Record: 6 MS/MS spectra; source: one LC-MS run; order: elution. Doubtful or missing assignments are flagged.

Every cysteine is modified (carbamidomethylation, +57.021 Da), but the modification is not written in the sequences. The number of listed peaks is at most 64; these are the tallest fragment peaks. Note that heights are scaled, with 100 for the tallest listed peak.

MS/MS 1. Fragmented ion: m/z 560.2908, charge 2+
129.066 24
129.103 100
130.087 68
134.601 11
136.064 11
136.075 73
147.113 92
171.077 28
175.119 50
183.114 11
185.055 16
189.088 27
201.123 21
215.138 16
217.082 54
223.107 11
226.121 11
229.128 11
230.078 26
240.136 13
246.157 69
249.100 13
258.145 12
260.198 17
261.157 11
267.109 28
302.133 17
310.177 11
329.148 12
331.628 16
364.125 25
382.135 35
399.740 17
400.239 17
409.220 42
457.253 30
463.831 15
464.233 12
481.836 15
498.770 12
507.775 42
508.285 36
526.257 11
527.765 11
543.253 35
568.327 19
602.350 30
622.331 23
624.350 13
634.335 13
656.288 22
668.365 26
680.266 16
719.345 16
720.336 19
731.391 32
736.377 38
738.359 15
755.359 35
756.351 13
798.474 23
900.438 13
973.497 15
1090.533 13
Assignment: no confident match

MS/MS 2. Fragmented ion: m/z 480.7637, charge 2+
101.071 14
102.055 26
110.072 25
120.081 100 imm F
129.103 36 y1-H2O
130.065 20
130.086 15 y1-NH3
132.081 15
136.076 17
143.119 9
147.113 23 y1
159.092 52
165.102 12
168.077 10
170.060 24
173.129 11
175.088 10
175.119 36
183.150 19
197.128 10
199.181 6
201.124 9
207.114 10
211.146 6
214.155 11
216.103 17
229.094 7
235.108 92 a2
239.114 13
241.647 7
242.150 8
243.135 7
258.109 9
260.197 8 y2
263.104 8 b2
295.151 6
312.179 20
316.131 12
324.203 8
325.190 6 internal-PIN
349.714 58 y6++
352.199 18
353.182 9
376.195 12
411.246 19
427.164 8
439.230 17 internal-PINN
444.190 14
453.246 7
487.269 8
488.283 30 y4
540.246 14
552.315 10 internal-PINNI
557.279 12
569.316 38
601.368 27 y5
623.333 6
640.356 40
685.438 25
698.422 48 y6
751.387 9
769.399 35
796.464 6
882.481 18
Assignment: DFPINNIK
Chance of being right: 0.85
Lower-ranked matches: something unlisted (prob. 0.15)
Precursor error: +5.4 ppm | Intensity explained: 39%
Another precursor seems to contribute: WEQLLEASAVHR [z=3] - 175.119 y1, 312.179 y2, 316.131 b2, 411.246 y3, 444.190 b3, 569.316 y5, 640.356 y6, 769.399 y7, 882.481 y8

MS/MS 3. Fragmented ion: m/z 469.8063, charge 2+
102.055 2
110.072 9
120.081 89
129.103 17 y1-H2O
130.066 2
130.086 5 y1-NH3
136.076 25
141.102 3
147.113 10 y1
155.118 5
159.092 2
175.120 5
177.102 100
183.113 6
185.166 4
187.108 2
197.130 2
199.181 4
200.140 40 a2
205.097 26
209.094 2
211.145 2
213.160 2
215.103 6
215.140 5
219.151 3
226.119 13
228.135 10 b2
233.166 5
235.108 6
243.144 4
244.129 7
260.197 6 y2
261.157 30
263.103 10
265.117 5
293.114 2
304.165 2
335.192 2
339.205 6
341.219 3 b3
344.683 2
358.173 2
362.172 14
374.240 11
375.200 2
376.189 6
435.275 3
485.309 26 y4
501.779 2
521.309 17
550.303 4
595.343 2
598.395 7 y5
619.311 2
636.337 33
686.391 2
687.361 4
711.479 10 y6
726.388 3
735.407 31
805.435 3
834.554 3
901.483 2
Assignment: NILLPQLK
Chance of being right: 0.80
Lower-ranked matches: something unlisted (prob. 0.20)
Another precursor seems to contribute: GFVDFLNK [z=2] - 205.097 b2, 261.157 y2, 304.165 b3, 374.240 y3, 521.309 y4, 636.337 y5, 735.407 y6

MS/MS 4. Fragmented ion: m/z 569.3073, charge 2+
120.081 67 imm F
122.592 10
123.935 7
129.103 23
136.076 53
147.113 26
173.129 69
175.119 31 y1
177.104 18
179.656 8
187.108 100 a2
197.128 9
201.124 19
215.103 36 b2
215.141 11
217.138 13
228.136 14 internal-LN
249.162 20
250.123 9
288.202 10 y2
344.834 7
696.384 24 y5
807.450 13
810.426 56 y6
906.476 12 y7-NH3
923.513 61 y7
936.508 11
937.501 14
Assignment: DVLNNFFLR
Chance of being right: 0.90
Precursor error: +1.9 ppm | Intensity explained: 54%

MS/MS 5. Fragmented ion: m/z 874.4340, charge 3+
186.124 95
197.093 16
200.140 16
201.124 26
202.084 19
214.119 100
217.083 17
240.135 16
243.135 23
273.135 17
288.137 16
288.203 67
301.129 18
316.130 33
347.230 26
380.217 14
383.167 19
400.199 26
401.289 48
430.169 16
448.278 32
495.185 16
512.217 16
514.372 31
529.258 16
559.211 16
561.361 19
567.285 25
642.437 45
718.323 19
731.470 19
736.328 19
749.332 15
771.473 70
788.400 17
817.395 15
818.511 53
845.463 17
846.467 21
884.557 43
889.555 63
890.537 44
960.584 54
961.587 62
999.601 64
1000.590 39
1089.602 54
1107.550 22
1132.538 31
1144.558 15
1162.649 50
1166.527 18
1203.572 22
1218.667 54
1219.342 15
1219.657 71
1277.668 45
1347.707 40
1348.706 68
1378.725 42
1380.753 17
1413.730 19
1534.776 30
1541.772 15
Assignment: unknown

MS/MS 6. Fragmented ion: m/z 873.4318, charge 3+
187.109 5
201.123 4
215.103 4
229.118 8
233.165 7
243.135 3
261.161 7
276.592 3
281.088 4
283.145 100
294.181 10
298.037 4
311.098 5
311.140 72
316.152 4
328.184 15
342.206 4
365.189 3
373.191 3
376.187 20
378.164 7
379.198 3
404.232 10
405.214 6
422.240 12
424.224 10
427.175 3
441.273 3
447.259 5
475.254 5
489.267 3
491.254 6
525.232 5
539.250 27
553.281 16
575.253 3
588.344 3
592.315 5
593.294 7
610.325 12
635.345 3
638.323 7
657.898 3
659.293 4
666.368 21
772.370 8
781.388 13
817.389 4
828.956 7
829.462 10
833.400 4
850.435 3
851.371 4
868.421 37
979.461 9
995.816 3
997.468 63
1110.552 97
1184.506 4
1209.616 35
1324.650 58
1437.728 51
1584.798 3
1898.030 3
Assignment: unknown

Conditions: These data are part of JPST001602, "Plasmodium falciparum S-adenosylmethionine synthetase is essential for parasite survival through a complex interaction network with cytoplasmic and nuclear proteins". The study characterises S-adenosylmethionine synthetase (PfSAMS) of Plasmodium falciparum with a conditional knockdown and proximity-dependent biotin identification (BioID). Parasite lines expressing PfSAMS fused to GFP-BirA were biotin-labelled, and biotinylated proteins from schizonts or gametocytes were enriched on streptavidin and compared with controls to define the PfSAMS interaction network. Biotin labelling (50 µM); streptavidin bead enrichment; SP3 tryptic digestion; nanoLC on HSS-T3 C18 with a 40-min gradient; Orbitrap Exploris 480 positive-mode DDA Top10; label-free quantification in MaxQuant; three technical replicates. Sample conditions: organism: Plasmodium falciparum; strain: NF54; extract: streptavidin pull-down of biotinylated proteins; method: nanoLC-MS/MS Orbitrap Exploris 480 DDA positive mode. Digest: trypsin. MS2 fragmentation method: HCD.